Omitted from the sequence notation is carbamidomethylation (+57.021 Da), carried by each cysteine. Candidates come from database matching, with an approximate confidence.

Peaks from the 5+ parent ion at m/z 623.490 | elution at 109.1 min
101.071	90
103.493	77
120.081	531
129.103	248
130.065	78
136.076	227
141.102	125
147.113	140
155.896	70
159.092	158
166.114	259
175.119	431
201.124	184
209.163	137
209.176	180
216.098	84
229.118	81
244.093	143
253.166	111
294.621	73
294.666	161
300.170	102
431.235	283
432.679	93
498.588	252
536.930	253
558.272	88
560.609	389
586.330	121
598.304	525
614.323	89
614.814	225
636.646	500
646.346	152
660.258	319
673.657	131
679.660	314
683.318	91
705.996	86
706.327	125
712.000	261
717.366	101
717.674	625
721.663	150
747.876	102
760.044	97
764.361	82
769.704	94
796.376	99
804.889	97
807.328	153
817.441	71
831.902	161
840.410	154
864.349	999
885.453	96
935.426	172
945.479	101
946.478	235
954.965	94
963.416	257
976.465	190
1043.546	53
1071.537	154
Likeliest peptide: GDRSEDFGVNEDLADSDARALYEAGERR - 99%
Modified residues: none; Calculated monoisotopic mass: 3112.4082 Da; Intensity explained: 66%; Bonds covered: 15 of 27; Taxon: Homo sapiens; Order not shown by the fragments: G1-D6, S16-D17, A18-Y22, A24-E26
Assigned peaks: 120.081 [imm. F], 136.076 [imm. Y], 166.114 [y2²⁺], 175.119 [y1], 201.124 [int(DL-CO)], 216.098 [int(NE-CO)], 229.118 [int(DL)], 244.093 [int(NE)], 294.666 [y5²⁺], 431.235 [y11³⁺], 432.679 [b8²⁺], 498.588 [y13³⁺], 536.930 [y14³⁺], 560.609 [y15³⁺], 598.304 [y16³⁺], 636.646 [y17³⁺], 646.346 [y11²⁺], 660.258 [b6], 679.660 [y18³⁺], 717.366 [y6], 717.674 [y19³⁺], 769.704 [y21³⁺], 796.376 [y14-NH3²⁺], 804.889 [y14²⁺], 807.328 [b7], 831.902 [y15-NH3²⁺], 840.410 [y15²⁺], 864.349 [b8], 935.426 [a9], 963.416 [b9]

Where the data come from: The sample analysed here came from Homo sapiens. Conditions of this sample: material: stimulated saliva; extract: LysC and trypsin digest; method: nano-LC C18 reversed phase, Q Exactive HF, top12 DDA HCD. Proteins were proteolysed with trypsin. Fragmentation | HCD.